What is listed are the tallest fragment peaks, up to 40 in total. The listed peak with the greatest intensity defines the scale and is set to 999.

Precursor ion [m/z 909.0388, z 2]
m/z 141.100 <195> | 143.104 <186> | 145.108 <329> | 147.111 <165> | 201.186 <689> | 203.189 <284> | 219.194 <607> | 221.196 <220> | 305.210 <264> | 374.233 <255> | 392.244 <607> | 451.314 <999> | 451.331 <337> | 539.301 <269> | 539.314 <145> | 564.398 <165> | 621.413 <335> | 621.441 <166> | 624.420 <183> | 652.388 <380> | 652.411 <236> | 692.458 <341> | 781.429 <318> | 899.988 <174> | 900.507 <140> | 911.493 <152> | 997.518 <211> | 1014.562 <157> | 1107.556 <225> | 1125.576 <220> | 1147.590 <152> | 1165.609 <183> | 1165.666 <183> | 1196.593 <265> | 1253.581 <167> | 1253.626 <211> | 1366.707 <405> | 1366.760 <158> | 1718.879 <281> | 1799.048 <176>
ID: (+304.21)-SFIEESQAGIK(+304.21)
Certainty: near certain
Could also be: none in contention
Mods: an iTRAQ 8-plex tag on the N-terminus and an iTRAQ 8-plex tag on K11 | Calculated monoisotopic mass: 1816.0192 Da | Error: +24.1 ppm | Observed mass: 1816.063 Da
Marked peaks: {"y1": 451.314, "y2": 564.398, "y3": 621.413, "y4": 692.458, "y8": 1165.609, "b1": 392.244, "b2": 539.314, "b3": 652.388, "b4": 781.429, "b6": 997.518, "b7": 1125.576, "b8": 1196.593, "b9": 1253.626, "b10": 1366.707, "b7-18": 1107.556, "prec-18^2+": 899.988, "prec-17^2+": 900.507, "whole tag": 305.210}

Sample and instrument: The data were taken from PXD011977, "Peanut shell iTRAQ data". This one is from Arachis hypogaea. The enzyme used for digestion was trypsin. Instrument | TripleTOF 5600.